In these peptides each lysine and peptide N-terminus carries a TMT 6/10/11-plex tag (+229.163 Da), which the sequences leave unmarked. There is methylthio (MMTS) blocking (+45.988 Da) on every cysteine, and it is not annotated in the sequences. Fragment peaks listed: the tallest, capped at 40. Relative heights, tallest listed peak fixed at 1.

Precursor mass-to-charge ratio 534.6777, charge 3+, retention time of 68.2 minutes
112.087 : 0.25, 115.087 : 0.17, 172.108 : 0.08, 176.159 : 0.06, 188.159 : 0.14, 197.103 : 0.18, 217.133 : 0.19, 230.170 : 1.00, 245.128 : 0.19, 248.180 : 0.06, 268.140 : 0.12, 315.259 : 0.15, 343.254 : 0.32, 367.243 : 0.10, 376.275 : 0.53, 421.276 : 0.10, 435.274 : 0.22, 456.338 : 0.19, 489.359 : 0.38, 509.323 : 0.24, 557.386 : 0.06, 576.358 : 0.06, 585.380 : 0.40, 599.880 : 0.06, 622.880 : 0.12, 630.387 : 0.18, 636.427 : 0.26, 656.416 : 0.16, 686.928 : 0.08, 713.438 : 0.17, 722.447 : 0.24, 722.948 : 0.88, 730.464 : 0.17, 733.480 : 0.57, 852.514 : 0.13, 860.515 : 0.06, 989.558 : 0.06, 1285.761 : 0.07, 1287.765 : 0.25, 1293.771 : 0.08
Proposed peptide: LLEAGRPFIK (99%)
Mods: only the fixed ones | Calculated monoisotopic mass: 1601.0070 Da | Precursor error: +2.6 ppm | Matched intensity: 65% | Bond coverage: 9 of 9 | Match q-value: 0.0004 | Protein: Short/branched chain specific acyl-CoA dehydrogenase, mitochondrial (ACADSB, G1SNP9) | Location: 405-414 | Taxon: Oryctolagus cuniculus | Neutral mass: 1601.011 Da | Order not shown by the fragments: none
Peak identities: 376.28 (y1); 489.36 (y2); 636.43 (y3); 733.48 (y4); 367.24 (y4(2+)); 509.32 (y7(2+)); 630.39 (y9(2+)); 343.25 (b1); 456.34 (b2); 585.38 (b3); 656.42 (b4); 713.44 (b5); 435.27 (b6(2+)); 852.51 (b6-NH3); 315.26 (a1); 557.39 (a3); 217.13 (PF-CO internal); 245.13 (PF internal); 112.09 (immonium R-NH3); 230.17 (tag ion)

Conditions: The sample was sourced from Oryctolagus cuniculus. The study tests whether microflow LC-MS/MS can replace nanoflow LC-MS/MS for deep TMT-based proteomics, applied to rabbit left ventricular myocardium from severe daunorubicin-induced cardiomyopathy. Three daunorubicin-treated and three saline control rabbits were TMT-labelled, pooled, and analysed after 1D or 2D (high-pH fractionation) separation. Recorded for this sample: strain: New Zealand White; material: left ventricular myocardium; tmt channels: daunorubicin-treated and saline control, 3 animals each. Protease for the digest: trypsin. The instrument was Q Exactive, and the fragmentation method was HCD.